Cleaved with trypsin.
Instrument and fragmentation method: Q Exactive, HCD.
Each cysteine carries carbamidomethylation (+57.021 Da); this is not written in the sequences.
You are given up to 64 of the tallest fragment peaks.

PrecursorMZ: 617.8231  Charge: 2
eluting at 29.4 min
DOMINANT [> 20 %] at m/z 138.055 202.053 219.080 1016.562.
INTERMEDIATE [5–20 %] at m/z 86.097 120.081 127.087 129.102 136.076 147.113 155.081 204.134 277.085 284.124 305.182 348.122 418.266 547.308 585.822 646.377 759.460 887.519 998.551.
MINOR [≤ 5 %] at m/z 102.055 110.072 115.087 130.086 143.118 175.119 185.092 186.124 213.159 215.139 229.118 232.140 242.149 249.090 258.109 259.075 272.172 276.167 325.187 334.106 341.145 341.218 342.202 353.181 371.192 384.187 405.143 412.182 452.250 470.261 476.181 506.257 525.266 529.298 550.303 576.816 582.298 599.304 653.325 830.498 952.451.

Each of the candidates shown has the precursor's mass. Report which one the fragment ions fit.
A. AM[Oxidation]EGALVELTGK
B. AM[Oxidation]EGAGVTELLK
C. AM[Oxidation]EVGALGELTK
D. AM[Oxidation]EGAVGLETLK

(A)

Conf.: 99%
Annotation: 86.097 (imm. L/I) | 102.055 (imm. E) | 129.102 (y1-H2O) | 130.086 (y1-NH3) | 147.113 (y1) | 155.081 (b2-CH4SO) | 186.124 (y2-H2O) | 204.134 (y2) | 213.159 (internal LV) | 215.139 (internal LT) | 219.080 (b2) | 229.118 (internal VE) | 242.149 (internal GAL) | 249.090 (internal M[Oxidation]E-CO) | 258.109 (internal EGA) | 259.075 (internal M[Oxidation]E-H2O) | 277.085 (internal M[Oxidation]E) | 284.124 (b3-CH4SO) | 305.182 (y3) | 334.106 (internal M[Oxidation]EG) | 341.145 (b4-CH4SO) | 341.218 (internal GALV) | 342.202 (internal LVE) | 348.122 (b3) | 371.192 (internal EGAL) | 405.143 (b4) | 412.182 (b5-CH4SO) | 418.266 (y4) | 476.181 (b5) | 525.266 (b6-CH4SO) | 529.298 (y5-H2O) | 547.308 (y5) | 550.303 (y11-CH4SO++) | 582.298 (y11++) | 585.822 (parent-CH4SO++) | 646.377 (y6) | 759.460 (y7) | 830.498 (y8) | 887.519 (y9) | 998.551 (y10-H2O) | 1016.562 (y10)